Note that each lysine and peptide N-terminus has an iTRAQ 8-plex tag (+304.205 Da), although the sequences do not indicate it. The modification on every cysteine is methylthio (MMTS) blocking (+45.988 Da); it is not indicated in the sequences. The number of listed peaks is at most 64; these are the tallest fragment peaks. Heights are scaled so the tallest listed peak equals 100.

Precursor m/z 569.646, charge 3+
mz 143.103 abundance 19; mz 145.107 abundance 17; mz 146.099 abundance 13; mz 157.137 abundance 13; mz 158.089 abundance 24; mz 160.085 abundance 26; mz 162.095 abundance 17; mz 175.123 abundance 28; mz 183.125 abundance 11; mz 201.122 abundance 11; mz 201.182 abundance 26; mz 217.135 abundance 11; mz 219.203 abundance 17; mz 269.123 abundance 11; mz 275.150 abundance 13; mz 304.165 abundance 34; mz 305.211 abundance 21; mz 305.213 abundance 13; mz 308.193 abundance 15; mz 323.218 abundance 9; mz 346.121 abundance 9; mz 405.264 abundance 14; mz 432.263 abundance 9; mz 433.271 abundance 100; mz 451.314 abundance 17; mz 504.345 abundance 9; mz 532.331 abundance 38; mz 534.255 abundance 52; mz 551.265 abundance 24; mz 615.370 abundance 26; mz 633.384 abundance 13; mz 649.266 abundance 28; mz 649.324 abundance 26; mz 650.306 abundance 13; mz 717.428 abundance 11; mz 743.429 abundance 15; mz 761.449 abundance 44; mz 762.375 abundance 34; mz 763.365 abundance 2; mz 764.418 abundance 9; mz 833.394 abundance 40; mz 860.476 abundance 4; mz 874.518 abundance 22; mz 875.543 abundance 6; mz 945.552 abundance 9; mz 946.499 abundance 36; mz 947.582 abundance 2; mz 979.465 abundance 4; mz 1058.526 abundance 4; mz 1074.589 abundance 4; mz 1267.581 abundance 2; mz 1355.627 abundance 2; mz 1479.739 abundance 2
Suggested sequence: QVTQLAIDTEER (almost certain)
Modified residues: only the fixed ones | Elemental formula: C65[13C]7H123N20[15N]O26 | Bonds covered: 9 of 11 | Protein match: Eukaryotic translation initiation factor 4 gamma 1 (EIF4G1, Q04637) | Organism: Homo sapiens
Explained peaks: 201.122 -> int(VT) | 304.165 -> y2 | 305.211 -> tag ion | 346.121 -> int(DTE) | 433.271 -> b1 | 504.345 -> a2 | 532.331 -> b2 | 534.255 -> y4 | 615.370 -> b3-H2O | 633.384 -> b3 | 649.266 -> y5 | 743.429 -> b4-H2O | 761.449 -> b4 | 762.375 -> y6 | 833.394 -> y7 | 874.518 -> b5 | 945.552 -> b6 | 946.499 -> y8

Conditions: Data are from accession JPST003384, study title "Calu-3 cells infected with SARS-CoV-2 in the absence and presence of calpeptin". Species of origin: Homo sapiens. The sample: strain: Calu-3; material: cells. Protease for the digest: trypsin. Recorded on TripleTOF 5600.